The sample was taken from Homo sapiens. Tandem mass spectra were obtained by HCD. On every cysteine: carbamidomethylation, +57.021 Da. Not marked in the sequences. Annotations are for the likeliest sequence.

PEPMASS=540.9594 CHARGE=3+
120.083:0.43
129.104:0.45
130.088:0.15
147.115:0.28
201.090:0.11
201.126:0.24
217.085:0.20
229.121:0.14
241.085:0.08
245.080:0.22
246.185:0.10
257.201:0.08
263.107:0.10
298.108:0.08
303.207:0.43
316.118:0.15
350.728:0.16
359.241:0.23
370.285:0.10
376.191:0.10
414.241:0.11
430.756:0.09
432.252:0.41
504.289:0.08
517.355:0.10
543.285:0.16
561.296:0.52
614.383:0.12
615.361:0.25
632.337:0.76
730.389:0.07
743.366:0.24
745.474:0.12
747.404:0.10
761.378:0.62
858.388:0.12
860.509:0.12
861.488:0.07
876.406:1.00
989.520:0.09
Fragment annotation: y1 147.115 | y2 246.185 | y3 303.207 | y4 432.252 | y5 561.296 | y6 632.337 | y7 761.378 | y8 876.406 | b2 257.201 | b2++ 129.104 | b3 370.285 | b4 517.355 | b6 745.474 | b7++ 430.756 | y1-NH3 130.088 | y4-H2O 414.241 | y5-H2O 543.285 | y7-H2O 743.366 | y8-H2O 858.388 | b5-NH3 615.361 | EA internal 201.090 | DI-CO internal 201.126 | DE-CO internal 217.085 | DI internal 229.121 | DE internal 245.080 | FD internal 263.107 | DEA-H2O internal 298.108 | DEA internal 316.118 | IFD internal 376.191 | KIFD internal 504.289 | imm. F 120.083
Peptide call: KKIFDIDEAEEGVK
Conf.: 0.99
Modified residues: none
Formula: C72H117N17O25
Cleavages seen: 11 of 13